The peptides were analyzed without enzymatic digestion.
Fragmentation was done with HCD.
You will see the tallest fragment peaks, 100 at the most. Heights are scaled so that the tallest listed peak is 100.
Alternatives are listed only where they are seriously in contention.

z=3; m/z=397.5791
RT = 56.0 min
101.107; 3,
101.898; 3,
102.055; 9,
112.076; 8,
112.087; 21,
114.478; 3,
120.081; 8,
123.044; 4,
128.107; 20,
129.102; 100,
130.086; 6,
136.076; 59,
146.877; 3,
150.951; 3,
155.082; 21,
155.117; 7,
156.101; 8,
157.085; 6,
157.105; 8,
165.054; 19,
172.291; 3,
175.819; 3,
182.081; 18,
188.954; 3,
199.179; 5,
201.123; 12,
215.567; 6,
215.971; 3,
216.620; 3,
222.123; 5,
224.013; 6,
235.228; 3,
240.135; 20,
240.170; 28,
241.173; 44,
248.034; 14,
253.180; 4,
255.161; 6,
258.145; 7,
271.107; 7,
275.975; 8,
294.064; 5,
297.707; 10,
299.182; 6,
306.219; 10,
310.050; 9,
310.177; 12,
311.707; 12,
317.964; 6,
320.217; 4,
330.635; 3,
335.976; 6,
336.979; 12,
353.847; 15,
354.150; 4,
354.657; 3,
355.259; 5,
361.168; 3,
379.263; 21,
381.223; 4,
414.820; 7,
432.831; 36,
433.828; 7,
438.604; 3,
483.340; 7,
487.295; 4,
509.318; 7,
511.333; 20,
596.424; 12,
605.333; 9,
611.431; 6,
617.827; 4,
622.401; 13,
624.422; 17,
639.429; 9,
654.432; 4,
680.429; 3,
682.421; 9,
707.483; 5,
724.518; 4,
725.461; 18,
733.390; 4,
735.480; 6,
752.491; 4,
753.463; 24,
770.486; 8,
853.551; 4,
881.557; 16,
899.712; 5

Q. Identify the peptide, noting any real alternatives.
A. {"KSPQKIAKKY": "98%"}

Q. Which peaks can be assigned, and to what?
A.
a_1: 101.107
imm(Y): 136.076
y_1: 182.081
y_4++: 255.161
y_2: 310.177
y_4: 509.318
y_5: 622.401
a_6: 654.432
b_6: 682.421
b_7: 753.463
b_8: 881.557

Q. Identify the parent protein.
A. Band 4.1-like protein 1 (EPB41L1, Q9H4G0), residues 85 to 94.

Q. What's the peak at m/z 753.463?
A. m/z 753.463: b_7, the first 7 residues (KSPQKIA), charge 1+.

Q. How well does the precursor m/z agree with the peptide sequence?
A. Error -2.4 ppm vs. calculated m/z 397.5800.

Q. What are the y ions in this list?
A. y1, y2, y4 and y5.